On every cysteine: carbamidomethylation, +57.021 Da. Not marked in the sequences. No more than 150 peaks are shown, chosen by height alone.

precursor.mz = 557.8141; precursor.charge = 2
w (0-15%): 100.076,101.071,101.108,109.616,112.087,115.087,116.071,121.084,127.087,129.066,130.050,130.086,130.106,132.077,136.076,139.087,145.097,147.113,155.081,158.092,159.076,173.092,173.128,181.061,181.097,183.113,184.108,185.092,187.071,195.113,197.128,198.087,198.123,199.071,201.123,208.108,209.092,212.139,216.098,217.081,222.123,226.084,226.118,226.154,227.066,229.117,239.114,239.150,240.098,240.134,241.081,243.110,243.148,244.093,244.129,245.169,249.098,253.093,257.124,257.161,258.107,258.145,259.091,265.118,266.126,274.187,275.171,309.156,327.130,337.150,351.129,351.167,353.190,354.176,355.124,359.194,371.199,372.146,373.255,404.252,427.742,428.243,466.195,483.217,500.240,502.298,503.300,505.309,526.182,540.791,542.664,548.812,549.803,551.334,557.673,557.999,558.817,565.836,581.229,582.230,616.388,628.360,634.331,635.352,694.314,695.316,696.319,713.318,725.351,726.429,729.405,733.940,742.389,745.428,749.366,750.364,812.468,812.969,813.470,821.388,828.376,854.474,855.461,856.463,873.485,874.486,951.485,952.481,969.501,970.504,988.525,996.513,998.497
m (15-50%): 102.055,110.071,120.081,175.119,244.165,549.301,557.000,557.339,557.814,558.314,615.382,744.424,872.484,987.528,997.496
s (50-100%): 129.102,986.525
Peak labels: imm. Q = 101.071; a1 = 101.108; imm. E = 102.055; imm. R-NH3 = 112.087; y1-NH3 = 158.092; y1 = 175.119; b2-NH3 = 226.118; b2 = 243.148; y2-NH3 = 257.161; y2 = 274.187; b3-H2O = 353.190; b3-NH3 = 354.176; b3 = 371.199; y3 = 373.255; y7-H2O(2+) = 427.742; y7-H2O(2+)+i = 428.243; b4-NH3 = 483.217; y4 = 502.298; y4+i = 503.300; p-H2O(2+) = 548.812; p-NH3(2+) = 549.301; p-NH3(2+)+i = 549.803; p(2+) = 557.814; p(2+)+i = 558.314; p(2+)+2i = 558.817; y5 = 615.382; y5+i = 616.388; b6-NH3 = 725.351; y6 = 744.424; y6+i = 745.428; y7-H2O = 854.474; y7-NH3 = 855.461; y7-NH3+i = 856.463; y7 = 872.484; y7+i = 873.485; y7+2i = 874.486; y8-NH3 = 969.501; y8-NH3+i = 970.504; y8 = 986.525; y8+i = 987.528; y8+2i = 988.525
Rank 1: KNQELEVVR
Confidence: very high
Not ruled out: -
Chemical formula: C47H83N15O16
Error: -0.5 ppm
Bond coverage: 8 of 8
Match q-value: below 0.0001
Protein: Dynactin subunit 1 (DCTN1, Q14203)
Organism: Homo sapiens
Precursor neutral mass: 1113.614 Da

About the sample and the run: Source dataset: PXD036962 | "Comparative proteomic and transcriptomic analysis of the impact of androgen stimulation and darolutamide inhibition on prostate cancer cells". In terms of species, the sample is from Homo sapiens. The sample: strain: VCaP; material: prostate cancer cell line. Peptides were produced with trypsin as the protease. Spectra were recorded on Q Exactive Plus using HCD fragmentation.